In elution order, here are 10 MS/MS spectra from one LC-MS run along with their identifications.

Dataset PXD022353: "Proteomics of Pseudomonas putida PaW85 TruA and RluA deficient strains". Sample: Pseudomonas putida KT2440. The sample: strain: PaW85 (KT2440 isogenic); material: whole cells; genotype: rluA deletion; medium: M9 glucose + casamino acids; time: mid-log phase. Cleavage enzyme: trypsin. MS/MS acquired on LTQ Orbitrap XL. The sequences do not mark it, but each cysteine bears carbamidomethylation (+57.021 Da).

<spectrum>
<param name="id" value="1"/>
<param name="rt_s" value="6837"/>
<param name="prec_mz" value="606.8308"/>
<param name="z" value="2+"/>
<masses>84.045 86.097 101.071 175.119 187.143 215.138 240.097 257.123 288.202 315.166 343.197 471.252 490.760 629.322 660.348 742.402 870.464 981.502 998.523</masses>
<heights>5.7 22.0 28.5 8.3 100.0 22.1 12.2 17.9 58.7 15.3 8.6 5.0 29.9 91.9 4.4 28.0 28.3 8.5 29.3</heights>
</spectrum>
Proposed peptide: TIQQLPEDLR
Estimated probability: 99%
Chemical formula: C52H89N15O18
Bond coverage: 6 of 9
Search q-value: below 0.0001
Peak labels: imm E-H2O at 84.045, imm L/I at 86.097, imm Q at 101.071, y1 at 175.119, a2 at 187.143, b2 at 215.138, internal QQ at 257.123, y2 at 288.202, y5^2 at 315.166, b3 at 343.197, b4 at 471.252, y8-H2O^2 at 490.760, y5 at 629.322, y6 at 742.402, y7 at 870.464, y8-NH3 at 981.502, y8 at 998.523

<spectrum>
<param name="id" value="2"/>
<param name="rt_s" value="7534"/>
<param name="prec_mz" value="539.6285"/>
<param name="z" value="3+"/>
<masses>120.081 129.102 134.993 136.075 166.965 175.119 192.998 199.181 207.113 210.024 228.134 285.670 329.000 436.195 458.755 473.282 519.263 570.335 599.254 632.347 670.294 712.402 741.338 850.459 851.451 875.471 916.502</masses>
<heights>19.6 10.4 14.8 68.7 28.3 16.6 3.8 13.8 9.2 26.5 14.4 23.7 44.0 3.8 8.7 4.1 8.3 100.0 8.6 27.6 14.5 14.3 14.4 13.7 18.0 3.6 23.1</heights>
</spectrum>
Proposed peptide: RFSQLINGMPAGAVR
Estimated probability: 90%
Chemical formula: C70H117N23O19S
Bond coverage: 6 of 14
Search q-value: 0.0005
Peak labels: imm F at 120.081, y1 at 175.119, internal IN at 228.134, y6^2 at 285.670, b8^2 at 458.755, y5 at 473.282, b4 at 519.263, y6 at 570.335, b5 at 632.347, b8 at 916.502

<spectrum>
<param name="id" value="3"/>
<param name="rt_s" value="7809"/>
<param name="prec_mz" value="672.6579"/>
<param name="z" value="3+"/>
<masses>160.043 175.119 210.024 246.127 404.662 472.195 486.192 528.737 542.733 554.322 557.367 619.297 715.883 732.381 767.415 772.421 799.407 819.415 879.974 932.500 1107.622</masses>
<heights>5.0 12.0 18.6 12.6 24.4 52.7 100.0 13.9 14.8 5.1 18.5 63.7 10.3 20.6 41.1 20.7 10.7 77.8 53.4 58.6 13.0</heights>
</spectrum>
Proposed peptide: TM(+15.99)HNHGNYIISLGNLCR
Estimated probability: 90%
Chemical formula: C84H134N28O26S2
Bond coverage: 7 of 16
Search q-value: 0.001
Peak labels: y1 at 175.119, b7^2 at 404.662, internal HGNY at 472.195, b8^2 at 486.192, b9^2 at 542.733, y5 at 619.297, y6 at 732.381, y7 at 819.415, y8 at 932.500

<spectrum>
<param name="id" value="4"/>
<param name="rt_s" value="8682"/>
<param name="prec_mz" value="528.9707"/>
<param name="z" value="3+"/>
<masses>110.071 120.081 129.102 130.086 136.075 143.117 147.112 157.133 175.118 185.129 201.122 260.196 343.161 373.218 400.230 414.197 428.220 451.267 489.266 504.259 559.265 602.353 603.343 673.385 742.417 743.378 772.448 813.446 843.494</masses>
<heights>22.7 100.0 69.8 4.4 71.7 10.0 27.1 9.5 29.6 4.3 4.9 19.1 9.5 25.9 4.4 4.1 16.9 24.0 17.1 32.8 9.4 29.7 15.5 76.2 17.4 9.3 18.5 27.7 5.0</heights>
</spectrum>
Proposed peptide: GKIDLSQAVALNDIK
Estimated probability: 99%
Chemical formula: C69H121N19O23
Bond coverage: 7 of 14
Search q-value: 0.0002
Peak labels: y1-H2O at 129.102, y1-NH3 at 130.086, y1 at 147.112, y2 at 260.196, internal LND at 343.161, internal ALND at 414.197, y4 at 489.266, y5 at 602.353, y6 at 673.385, b7 at 742.417, y7 at 772.448, b8 at 813.446, y8 at 843.494

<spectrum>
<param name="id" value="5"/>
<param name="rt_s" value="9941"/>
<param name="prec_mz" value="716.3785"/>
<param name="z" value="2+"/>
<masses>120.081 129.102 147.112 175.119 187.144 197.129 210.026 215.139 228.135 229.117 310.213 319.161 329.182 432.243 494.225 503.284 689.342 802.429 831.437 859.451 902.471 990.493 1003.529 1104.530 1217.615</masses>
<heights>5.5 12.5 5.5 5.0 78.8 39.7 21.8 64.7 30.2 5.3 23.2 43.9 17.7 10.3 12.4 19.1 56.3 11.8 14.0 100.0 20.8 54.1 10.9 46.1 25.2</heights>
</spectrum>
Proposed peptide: ITLNMGLGEAIGDK
Estimated probability: 99%
Chemical formula: C61H106N16O21S
Bond coverage: 10 of 13
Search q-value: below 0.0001
Peak labels: y1-H2O at 129.102, y1 at 147.112, a2 at 187.144, b2-H2O at 197.129, b2 at 215.139, internal LN at 228.135, b3-H2O at 310.213, y3 at 319.161, internal TLN at 329.182, y4 at 432.243, y5 at 503.284, y7 at 689.342, y8 at 802.429, y9 at 859.451, y10 at 990.493, y11 at 1104.530, y12 at 1217.615

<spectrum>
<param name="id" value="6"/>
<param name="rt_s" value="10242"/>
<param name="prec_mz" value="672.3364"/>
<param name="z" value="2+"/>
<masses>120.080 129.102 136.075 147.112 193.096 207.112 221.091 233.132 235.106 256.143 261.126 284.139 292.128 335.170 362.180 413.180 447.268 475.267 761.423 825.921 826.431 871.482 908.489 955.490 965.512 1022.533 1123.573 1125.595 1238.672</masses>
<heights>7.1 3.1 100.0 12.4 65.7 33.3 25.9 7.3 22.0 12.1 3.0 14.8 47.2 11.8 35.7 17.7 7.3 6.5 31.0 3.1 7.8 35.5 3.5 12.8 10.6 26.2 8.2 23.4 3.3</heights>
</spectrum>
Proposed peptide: GYTGGFGAELMLK
Estimated probability: 99%
Chemical formula: C61H94N14O18S
Bond coverage: 6 of 12
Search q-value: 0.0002
Peak labels: imm F at 120.080, y1-H2O at 129.102, imm Y at 136.075, y1 at 147.112, a2 at 193.096, b2 at 221.091, y7 at 761.423, y8 at 908.489, y9 at 965.512, y10 at 1022.533, y11 at 1123.573

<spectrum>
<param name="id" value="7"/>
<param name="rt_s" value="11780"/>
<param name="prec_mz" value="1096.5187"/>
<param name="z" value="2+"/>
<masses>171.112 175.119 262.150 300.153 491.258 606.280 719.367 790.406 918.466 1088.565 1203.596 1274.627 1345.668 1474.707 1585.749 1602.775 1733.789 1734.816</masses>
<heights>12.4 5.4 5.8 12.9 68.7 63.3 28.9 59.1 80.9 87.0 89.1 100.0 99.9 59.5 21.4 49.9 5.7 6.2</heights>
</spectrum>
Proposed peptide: GLEASMQEAADGIQALDTQSR as its M+1 isotope
Estimated probability: 90%
Chemical formula: C88H147N27O36S
Bond coverage: 16 of 20
Peak labels: b2 at 171.112, y1 at 175.119, y2 at 262.150, b3 at 300.153, y4 at 491.258, y5 at 606.280, y6 at 719.367, y7 at 790.406, y8 at 918.466, y10 at 1088.565, y11 at 1203.596, y12 at 1274.627, y13 at 1345.668, y14 at 1474.707, b16 at 1585.749, y15 at 1602.775, y16 at 1733.789

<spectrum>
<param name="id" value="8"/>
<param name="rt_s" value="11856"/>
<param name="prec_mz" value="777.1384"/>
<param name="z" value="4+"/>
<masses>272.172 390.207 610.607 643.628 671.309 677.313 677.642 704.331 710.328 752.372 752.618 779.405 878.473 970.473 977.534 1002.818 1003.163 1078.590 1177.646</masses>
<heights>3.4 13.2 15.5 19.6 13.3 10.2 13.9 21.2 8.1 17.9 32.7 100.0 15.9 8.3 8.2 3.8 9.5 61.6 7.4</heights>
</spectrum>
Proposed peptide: VPGDDAEFTRDLFEAQHVTVVPGSYLSR
Estimated probability: 90%
Chemical formula: C138H209N37O45
Bond coverage: 7 of 27
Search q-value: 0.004
Peak labels: y7^2 at 390.207, b17^3 at 643.628, b19^3 at 710.328, y27^4 at 752.372, y27^4 iso1 at 752.618, y7 at 779.405, y8 at 878.473, y26^3 at 970.473, y9 at 977.534, y27^3 at 1002.818, y10 at 1078.590, y11 at 1177.646

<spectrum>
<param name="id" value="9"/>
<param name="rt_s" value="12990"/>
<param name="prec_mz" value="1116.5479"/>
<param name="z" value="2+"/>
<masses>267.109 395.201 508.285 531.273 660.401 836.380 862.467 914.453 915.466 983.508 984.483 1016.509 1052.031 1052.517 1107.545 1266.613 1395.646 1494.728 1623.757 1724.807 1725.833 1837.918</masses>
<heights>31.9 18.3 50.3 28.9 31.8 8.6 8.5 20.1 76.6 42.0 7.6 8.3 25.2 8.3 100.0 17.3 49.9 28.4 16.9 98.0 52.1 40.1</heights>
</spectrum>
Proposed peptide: EHKITEVECMISDLTGITR
Estimated probability: 99%
Chemical formula: C93H158N26O33S2
Bond coverage: 10 of 18
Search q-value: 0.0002
Peak labels: b2 at 267.109, b3 at 395.201, b4 at 508.285, y6 at 660.401, y8 at 862.467, y17^2 at 983.508, y18^2 at 1052.031, precursor-H2O^2 at 1107.545, y11 at 1266.613, y12 at 1395.646, y13 at 1494.728, y14 at 1623.757, y15 at 1724.807, y16 at 1837.918

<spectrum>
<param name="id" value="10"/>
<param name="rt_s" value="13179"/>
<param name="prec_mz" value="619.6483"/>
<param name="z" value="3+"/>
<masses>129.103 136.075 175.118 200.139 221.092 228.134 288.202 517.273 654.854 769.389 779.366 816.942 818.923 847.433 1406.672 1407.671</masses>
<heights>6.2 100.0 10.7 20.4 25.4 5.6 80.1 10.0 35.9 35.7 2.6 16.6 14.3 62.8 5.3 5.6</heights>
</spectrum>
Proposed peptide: YGVNDLRLFFDNDLR
Estimated probability: 99%
Chemical formula: C84H125N23O25
Bond coverage: 8 of 14
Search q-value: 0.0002
Peak labels: imm Y at 136.075, y1 at 175.118, b2 at 221.092, y2 at 288.202, y4 at 517.273, y10^2 at 654.854, y12^2 at 769.389, y6 at 779.366, y13^2 at 818.923, y14^2 at 847.433